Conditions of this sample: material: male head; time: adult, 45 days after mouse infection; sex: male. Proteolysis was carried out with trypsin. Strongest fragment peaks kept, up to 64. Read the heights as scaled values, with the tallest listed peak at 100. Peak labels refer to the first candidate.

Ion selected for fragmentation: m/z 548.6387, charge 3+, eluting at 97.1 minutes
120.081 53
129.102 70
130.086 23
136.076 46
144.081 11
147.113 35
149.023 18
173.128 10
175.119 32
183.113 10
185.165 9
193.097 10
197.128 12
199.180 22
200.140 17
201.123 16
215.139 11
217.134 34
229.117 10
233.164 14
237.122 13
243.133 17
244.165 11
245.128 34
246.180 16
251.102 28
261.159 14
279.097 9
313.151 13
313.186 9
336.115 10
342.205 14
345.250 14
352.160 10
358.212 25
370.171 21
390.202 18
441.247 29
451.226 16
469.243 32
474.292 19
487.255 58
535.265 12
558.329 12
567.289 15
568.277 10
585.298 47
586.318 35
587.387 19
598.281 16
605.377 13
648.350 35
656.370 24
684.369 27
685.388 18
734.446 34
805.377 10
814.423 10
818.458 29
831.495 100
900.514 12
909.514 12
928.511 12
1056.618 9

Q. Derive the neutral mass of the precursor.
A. It is 1642.894 Da, since (m/z − 1.00728) × 3 gives that value.

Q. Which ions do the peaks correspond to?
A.
  147.11 y1
  246.18 y2
  345.25 y3
  173.13 y3(2+)
  474.29 y4
  734.45 y6
  831.50 y7
  313.19 b3
  441.25 b5
  585.30 b7
  684.37 b8
  129.10 y1-H2O
  130.09 y1-NH3
  567.29 b7-H2O
  568.28 b7-NH3
  656.37 a8
  313.15 int(SPAG)
  358.21 int(PFL)
  370.17 int(PAGSG)
  390.20 int(FLE)
  469.24 int(PAGSGV)
  487.26 int(EPFL)
  685.39 int(PFLEVV)
  120.08 immonium F

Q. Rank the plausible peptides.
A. KSPAGSGVEPFLEVVK
Assignment confidence: confident, 99%